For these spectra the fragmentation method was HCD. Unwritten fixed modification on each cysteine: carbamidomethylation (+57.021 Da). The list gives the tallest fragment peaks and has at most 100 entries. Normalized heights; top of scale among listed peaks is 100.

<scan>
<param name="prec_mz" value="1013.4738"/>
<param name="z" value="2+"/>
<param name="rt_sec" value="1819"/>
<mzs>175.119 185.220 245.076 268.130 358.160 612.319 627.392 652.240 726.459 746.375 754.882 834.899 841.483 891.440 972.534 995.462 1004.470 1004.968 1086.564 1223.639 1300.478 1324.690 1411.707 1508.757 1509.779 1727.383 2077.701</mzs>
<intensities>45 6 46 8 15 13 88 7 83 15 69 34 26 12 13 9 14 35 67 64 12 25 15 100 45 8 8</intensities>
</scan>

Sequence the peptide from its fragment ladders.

Precursor m/z 1013.4738 at 2+ works out to 2024.933 Da neutral mass.

The y ions, taken from the C-terminus, build up from water plus a proton (19.018):
y1 175.119: +156.101 = R
y 627.392: +452.273 = a stretch that the mass alone does not identify
y 726.459: +99.067 = V
y 841.483: +115.024 = D
y 972.534: +131.051 = M
y 1086.564: +114.030 = N
y 1223.639: +137.075 = H
y 1324.690: +101.051 = T
y 1411.707: +87.017 = S
y 1508.757: +97.050 = P
Step from the last y ion to MH+: 517.18 = a stretch that the mass alone does not identify

b ladder as read from the N-terminus, with a proton (1.007) as the base:
b2 245.076: +244.069 = a gap that fits D + E, or M(+15.99) + P (order open)
b3 358.160: +113.084 = L/I
b 1300.478: +942.318 = a stretch that the mass alone does not identify

From b 358.160, y 1508.757 and the neutral mass: 160.03 = C(+57.02)

These steps get as far as [gap 244.069]LCPSTHNMDV[gap 452.273]R, leaving the gaps open. L stands for leucine or isoleucine, which have the same mass.

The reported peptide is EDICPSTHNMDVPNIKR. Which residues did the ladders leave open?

Gap 244.069 -> ED (244.070)
Gap 452.273 -> PNIK (452.275)
Total: 2024.941 Da calculated, 2024.933 Da from the precursor.

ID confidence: 0.99
What each peak is: 175.119 -> y1 | 627.392 -> y5 | 726.459 -> y6 | 841.483 -> y7 | 972.534 -> y8 | 1086.564 -> y9 | 1223.639 -> y10 | 612.319 -> y10(2+) | 1324.690 -> y11 | 1411.707 -> y12 | 1508.757 -> y13 | 754.882 -> y13(2+) | 834.899 -> y14(2+) | 891.440 -> y15(2+) | 245.076 -> b2 | 358.160 -> b3 | 1300.478 -> b11 | 746.375 -> y13-NH3(2+) | 1004.470 -> p-H2O(2+) | 1004.968 -> p-NH3(2+)